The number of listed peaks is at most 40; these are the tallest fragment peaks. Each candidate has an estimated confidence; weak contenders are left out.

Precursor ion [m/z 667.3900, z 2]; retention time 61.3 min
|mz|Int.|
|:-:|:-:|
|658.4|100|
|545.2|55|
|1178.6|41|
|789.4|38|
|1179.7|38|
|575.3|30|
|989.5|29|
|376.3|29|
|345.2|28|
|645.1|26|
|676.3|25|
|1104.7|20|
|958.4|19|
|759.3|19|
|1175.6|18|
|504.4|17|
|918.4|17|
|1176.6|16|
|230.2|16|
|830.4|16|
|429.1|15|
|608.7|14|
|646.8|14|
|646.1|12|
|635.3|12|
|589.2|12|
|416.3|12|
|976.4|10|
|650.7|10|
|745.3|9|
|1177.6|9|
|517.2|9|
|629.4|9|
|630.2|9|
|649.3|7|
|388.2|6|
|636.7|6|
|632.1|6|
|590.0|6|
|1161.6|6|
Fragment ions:
y(1)+: 376.3
y(2)+: 504.4
y(3)+: 575.3
y(4)+: 676.3
y(5)+: 789.4
y(6)+: 918.4
y(7)+: 989.5
b(1)+: 345.2
b(2)+: 416.3
b(3)+: 545.2
b(5)+: 759.3
b(6)+: 830.4
b(7)+: 958.4
a(2)+: 388.2
a(3)+: 517.2
precursor-H2O++: 658.4
Call: (tmt)-DAELTAQK(tmt) (secure)
Molecular formula: C52[13C]8H102N12[15N]2O19
Matched intensity: 57%
Source protein: RNA helicase (PAPYR_739, A0ABQ8UYT1)
Observed mass: 1332.765 Da

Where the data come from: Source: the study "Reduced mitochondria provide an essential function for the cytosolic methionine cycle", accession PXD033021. The biological material was derived from Paratrimastix pyriformis. Sample details: material: cells; tmt channels: differential centrifugation subcellular fractions (LOPIT). Protein cleavage by trypsin. The instrument was Orbitrap Fusion, and the fragmentation method was CID. Expect fragment mass errors of up to 0.5 m/z.